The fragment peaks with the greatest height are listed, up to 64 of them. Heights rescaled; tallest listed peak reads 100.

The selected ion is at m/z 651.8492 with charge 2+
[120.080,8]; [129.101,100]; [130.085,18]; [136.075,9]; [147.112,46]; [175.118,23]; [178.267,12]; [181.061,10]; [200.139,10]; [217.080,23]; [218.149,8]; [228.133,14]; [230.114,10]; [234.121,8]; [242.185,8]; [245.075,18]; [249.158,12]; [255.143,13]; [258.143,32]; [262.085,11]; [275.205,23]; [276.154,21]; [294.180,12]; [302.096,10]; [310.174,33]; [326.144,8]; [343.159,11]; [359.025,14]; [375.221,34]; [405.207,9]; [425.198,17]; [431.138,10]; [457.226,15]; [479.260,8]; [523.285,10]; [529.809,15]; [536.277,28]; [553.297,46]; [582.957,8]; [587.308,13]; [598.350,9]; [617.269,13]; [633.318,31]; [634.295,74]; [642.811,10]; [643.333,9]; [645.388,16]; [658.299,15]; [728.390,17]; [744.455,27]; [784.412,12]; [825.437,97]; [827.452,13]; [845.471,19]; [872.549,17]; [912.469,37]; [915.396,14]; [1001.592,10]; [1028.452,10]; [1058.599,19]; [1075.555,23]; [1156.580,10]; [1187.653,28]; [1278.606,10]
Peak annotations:
129.101: y1-H2O
130.085: y1-NH3
147.112: y1
217.080: a2
245.075: b2
275.205: y2
302.096: b3
431.138: b4
529.809: y9²⁺
643.333: p-NH3²⁺
645.388: y5
658.299: b6
744.455: y6
872.549: y7
915.396: b8
1001.592: y8
1156.580: b10
1187.653: y10
Candidate sequences:
1. DEGEKVEQLKK (prob. 0.99)
Formula: C55H95N15O21
Calculated monoisotopic mass: 1301.6827 Da
Intensity explained: 32%
Backbone bonds with an ion: 9 of 10
Order taken from the database: E7-Q8

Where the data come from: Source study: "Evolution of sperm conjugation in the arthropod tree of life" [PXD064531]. Recorded for this sample: organism: Cuerna striata; material: spermatostyles (pooled from several males); extract: SDS-PAGE gel slice, in-gel tryptic digest; fraction: gel slice 2. Protein digestion was performed with trypsin. Acquired on Orbitrap Fusion Lumos.